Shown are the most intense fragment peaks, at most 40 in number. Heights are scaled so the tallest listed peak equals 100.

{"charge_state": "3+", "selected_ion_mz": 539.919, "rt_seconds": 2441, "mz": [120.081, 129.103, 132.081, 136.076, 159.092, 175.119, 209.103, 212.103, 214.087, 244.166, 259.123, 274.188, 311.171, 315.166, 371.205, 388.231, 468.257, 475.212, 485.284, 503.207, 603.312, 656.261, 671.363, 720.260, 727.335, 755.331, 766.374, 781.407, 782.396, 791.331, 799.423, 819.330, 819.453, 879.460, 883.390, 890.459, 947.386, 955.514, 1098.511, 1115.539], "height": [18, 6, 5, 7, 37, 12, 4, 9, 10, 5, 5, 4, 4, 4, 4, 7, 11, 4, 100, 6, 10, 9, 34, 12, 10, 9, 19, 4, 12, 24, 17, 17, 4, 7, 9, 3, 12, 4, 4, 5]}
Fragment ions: y(1) at 175.119, y(2) at 274.188, y(3) at 388.231, y(4) at 485.284, y(5) at 671.363, y(6) at 799.423, y(8) at 955.514, y(9) at 1115.539, b(4) at 503.207, b(6) at 720.260, b(7) at 819.330, b(8) at 947.386, y(3)-17 at 371.205, y(4)-17 at 468.257, y(6)-17 at 782.396, y(9)-17 at 1098.511, y(12)-17^2+ at 727.335, b(6)-64 at 656.261, b(7)-64 at 755.331, b(8)-64 at 883.390, a(4) at 475.212, a(7) at 791.331, internal AH at 209.103, internal PN at 212.103, internal PNV at 311.171, imm. F at 120.081, imm. W at 159.092
Proposed sequence: FM[+15.9949]AHC[+57.0215]GVQWPNVR, probability 99%
Calculated monoisotopic mass: 1616.7340 Da
Share of listed intensity explained: 82%
Backbone bonds with an ion: 9 of 12
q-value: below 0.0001
Protein: CoA-transferase subunit beta (gctB, A0A0B7GUQ3)
Position in protein: 74-86

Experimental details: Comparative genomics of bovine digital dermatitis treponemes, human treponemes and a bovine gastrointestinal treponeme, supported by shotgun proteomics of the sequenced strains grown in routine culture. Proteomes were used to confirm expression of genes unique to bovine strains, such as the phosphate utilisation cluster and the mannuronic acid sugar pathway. The proteins were cleaved with trypsin. Instrument for these spectra: Q Exactive.